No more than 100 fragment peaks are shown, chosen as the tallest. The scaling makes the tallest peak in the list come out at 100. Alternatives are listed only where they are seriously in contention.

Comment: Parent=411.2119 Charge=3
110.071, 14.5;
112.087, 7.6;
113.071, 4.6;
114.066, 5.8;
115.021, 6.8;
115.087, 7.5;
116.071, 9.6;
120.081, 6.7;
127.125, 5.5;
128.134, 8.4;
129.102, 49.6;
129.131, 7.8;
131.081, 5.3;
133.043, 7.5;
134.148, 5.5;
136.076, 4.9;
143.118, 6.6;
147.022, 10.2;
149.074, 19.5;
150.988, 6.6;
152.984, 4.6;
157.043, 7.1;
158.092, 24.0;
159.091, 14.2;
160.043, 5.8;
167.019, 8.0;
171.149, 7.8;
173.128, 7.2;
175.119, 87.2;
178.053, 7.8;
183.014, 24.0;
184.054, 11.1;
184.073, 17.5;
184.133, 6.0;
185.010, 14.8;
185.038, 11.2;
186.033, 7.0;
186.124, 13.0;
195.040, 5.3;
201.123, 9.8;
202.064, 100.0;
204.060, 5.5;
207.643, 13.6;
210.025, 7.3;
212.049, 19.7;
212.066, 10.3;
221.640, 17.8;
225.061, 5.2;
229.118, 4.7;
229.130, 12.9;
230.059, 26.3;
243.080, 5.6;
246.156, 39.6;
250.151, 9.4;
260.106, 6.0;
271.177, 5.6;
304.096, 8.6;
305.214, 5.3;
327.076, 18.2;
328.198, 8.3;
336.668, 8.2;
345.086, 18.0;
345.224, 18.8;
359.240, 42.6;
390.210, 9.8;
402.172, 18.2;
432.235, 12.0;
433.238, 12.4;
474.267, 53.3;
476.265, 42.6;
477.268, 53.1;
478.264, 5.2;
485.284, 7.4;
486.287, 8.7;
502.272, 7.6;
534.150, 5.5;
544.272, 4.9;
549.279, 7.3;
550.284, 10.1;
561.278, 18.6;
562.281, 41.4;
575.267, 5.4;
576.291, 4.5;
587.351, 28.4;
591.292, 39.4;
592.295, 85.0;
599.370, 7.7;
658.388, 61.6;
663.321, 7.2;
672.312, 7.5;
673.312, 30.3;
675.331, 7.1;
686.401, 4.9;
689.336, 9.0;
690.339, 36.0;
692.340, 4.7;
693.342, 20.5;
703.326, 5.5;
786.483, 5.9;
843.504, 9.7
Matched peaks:
175.119,y1 +R
246.156,y2 +A
359.240,y3 +I
474.267,y4 +D
587.351,y5 +L
658.388,y6 +A
786.483,y7 +K
843.504,y8 +G
502.272,y9++ +C[+57.0215]
158.092,y1-NH3
229.130,y2-NH3
550.284,y10-H2O++
212.066,b2-NH3
112.087,immonium R-NH3
133.043,immonium C(cam)
Interpretation: NNC[+57.0215]GKALDIAR, 0.99
PTMs: carbamidomethylation on C3 | Molecular formula: C49H86N18O17S | Monoisotopic mass: 1230.6139 Da | Error: -0.0 ppm | Source protein: Glutaryl-CoA dehydrogenase, mitochondrial (Gcdh, Q60759) | Protein positions: 373-383 | Organism: Mus musculus | Residues the ladder does not order: none

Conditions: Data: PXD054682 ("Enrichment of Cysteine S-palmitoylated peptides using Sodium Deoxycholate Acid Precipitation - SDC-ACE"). Species in the dataset: Acyrthosiphon pisum and Mus musculus. Carbonate membrane enrichment, NEM blocking of free cysteines, Lys-C/trypsin digestion, TMTpro labelling, SDC acid precipitation, DTT de-palmitoylation and iodoacetamide alkylation, high-pH RP fractionation into 20 fractions; nanoLC C18, Orbitrap Exploris 480, HCD. Cleaved with trypsin. Peptide fragmentation: HCD.